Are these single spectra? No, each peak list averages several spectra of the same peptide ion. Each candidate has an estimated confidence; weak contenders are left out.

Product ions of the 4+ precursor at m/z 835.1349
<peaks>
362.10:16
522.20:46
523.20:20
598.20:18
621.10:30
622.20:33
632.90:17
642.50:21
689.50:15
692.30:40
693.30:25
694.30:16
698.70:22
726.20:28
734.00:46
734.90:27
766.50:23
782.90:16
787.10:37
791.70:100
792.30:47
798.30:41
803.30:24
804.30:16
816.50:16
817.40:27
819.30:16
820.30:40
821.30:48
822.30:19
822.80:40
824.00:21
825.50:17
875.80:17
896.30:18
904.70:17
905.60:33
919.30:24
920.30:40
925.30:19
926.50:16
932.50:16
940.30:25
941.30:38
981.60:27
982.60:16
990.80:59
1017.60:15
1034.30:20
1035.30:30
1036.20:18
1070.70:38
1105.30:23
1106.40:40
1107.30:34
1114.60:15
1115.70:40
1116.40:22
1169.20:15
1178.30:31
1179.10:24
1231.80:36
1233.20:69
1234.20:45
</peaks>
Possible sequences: {"EAC(cam)PMHLAPTSSTVNTLMM(ox)GDALAMAVM(ox)QAR": "25%", "EAC(cam)PMHLAPTSSTVNTLMM(ox)GDALAM(ox)AVMQAR": "25%", "EAC(cam)PMHLAPTSSTVNTLM(ox)MGDALAMAVM(ox)QAR": "10%", "EAC(cam)PMHLAPTSSTVNTLM(ox)MGDALAM(ox)AVMQAR": "10%", "other": "30%"}
The fragments leave the site open.
Peak identities for the first candidate: 598.20 b11(2+); 692.30 b13(2+); 726.20 b6; 821.30 y15(2+) or b7-H2O; 1115.70 y21(2+)

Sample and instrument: Species of origin: Escherichia coli. The peptide ions were fragmented by CID. Fragment tolerance: 0.5 m/z.